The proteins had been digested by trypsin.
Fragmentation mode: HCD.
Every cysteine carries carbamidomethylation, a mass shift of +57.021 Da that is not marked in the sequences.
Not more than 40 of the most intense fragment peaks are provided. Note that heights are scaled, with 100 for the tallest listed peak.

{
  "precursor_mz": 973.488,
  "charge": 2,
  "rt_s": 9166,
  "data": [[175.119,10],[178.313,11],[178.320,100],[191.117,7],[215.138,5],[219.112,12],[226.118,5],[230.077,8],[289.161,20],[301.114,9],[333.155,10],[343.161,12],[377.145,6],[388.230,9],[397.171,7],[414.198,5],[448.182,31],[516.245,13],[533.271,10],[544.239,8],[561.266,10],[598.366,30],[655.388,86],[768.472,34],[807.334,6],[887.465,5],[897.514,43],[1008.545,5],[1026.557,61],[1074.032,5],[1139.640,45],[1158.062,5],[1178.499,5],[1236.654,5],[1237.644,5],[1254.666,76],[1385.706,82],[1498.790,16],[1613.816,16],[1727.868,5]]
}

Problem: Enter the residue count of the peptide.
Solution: The peptide is 17 residues long.

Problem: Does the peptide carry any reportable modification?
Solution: The answer is no.

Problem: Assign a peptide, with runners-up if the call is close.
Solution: FANDLMDLEELGPLVNR 99%

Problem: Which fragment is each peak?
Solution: 175.12 [y1], 191.12 [a2], 219.11 [b2], 230.08 [internal ND], 289.16 [y2], 301.11 [internal AND], 333.16 [b3], 343.16 [internal NDL], 388.23 [y3], 414.20 [internal ANDL], 448.18 [b4], 533.27 [a5], 544.24 [b5-NH3], 561.27 [b5], 598.37 [y5], 655.39 [y6], 768.47 [y7], 807.33 [b7], 897.51 [y8], 1008.55 [y9-H2O], 1026.56 [y9], 1139.64 [y10], 1178.50 [b10], 1236.65 [y11-H2O], 1237.64 [y11-NH3], 1254.67 [y11], 1385.71 [y12], 1498.79 [y13], 1613.82 [y14], 1727.87 [y15]

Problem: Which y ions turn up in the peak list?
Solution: y1, y2, y3, y5, y6, y7, y8, y9, y10, y11, y12, y13, y14 and y15.

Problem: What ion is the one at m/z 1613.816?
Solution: The ion observed at m/z 1613.816 is y14. It represents the last 14 residues (DLMDLEELGPLVNR), charge 1+.